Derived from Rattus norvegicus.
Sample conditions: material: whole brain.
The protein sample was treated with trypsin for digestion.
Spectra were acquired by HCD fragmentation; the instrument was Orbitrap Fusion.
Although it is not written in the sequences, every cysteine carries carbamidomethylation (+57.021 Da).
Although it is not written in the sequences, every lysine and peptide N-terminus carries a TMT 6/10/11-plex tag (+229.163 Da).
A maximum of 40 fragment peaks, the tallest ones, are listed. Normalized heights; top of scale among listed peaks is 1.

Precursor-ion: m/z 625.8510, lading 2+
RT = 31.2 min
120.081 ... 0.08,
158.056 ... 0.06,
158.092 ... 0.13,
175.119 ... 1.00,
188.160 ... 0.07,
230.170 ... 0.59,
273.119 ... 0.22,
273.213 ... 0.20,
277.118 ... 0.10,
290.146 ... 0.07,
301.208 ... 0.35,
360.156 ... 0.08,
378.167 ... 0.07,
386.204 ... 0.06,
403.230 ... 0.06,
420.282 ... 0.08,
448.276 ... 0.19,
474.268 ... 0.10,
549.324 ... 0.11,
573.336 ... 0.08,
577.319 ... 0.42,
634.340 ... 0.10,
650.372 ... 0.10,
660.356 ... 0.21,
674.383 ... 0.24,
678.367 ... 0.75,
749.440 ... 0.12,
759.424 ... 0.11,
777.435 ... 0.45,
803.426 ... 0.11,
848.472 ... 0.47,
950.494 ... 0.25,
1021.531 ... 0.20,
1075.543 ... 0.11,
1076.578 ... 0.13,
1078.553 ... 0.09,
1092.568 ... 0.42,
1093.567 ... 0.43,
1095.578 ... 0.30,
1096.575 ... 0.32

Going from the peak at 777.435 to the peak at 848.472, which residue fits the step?
Gap of 71.037 observed, consistent with residue mass 71.037 for alanine (A).

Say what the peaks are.
mz,ion
175.119,y1
290.146,y2
403.230,y3
474.268,y4
573.336,y5
674.383,y6
803.426,y7
950.494,y8
301.208,b1
448.276,b2
577.319,b3
678.367,b4
777.435,b5
848.472,b6
1076.578,b8
158.092,y1-NH3
273.119,y2-NH3
386.204,y3-NH3
660.356,b4-H2O
759.424,b5-H2O
273.213,a1
420.282,a2
549.324,a3
650.372,a4
749.440,a5
277.118,int(FE)
360.156,int(FET-H2O)
378.167,int(FET)
120.081,imm F
230.170,whole tag

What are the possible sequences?
  AFETVAIDR	85%
  AFETVALDR	10%
I/L variants: identical fragment masses.

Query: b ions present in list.
b1, b2, b3, b4, b5, b6 and b8.

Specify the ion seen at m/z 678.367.
The peak at m/z 678.367 comes from b4, that is, the first 4 residues (AFET), charge 1+.

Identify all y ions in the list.
y1, y2, y3, y4, y5, y6, y7 and y8.

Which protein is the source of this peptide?
Potassium/sodium hyperpolarization-activated cyclic nucleotide-gated channel 1 (Hcn1, Q9JKB0), residues 571 to 579; the same sequence is also encoded elsewhere (other genes: 2).